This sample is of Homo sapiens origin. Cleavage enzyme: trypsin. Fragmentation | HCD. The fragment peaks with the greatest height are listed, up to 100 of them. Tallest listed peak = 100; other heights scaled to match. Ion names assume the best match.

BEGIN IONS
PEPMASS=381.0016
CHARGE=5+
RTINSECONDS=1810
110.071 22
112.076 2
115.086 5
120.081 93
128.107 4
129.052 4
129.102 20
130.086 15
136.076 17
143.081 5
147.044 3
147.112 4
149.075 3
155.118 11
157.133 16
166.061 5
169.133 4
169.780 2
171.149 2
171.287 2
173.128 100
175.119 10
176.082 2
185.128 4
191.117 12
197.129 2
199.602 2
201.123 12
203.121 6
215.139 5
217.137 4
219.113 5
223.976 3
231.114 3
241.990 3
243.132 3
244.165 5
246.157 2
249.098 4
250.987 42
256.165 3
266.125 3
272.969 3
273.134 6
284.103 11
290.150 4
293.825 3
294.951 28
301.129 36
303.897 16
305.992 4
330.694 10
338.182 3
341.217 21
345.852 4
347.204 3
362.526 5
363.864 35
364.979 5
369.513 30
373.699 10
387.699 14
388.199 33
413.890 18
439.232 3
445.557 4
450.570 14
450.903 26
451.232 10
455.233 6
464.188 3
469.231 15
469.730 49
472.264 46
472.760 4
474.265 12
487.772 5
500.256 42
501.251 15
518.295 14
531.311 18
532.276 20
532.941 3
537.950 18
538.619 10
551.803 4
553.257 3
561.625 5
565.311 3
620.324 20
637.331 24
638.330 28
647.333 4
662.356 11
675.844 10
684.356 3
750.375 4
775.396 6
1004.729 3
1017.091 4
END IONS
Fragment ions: 175.12: y1 +R, 246.16: y2 +A, 347.20: y3 +T, 532.28: y5 +GQ, 330.69: y6²⁺ +K, 775.40: y7 +D, 487.77: y9²⁺ +AK, 551.80: y10²⁺ +Q, 620.32: y11²⁺ +H, 413.89: y11³⁺, 684.36: y12²⁺ +Q, 500.26: y13³⁺ +M, 537.95: y14³⁺ +L, 561.63: y15³⁺ +A, 219.11: b2 +FA, 290.15: b3 +A, 675.84: y12-NH3²⁺, 191.12: a2, 256.17: int(AAL), 110.07: immonium H, 120.08: immonium F
Putative IDs: {"FAALMQHQAKDKGQTAR": 0.99}
Precursor mass error: -1.1 ppm
Matched intensity: 25%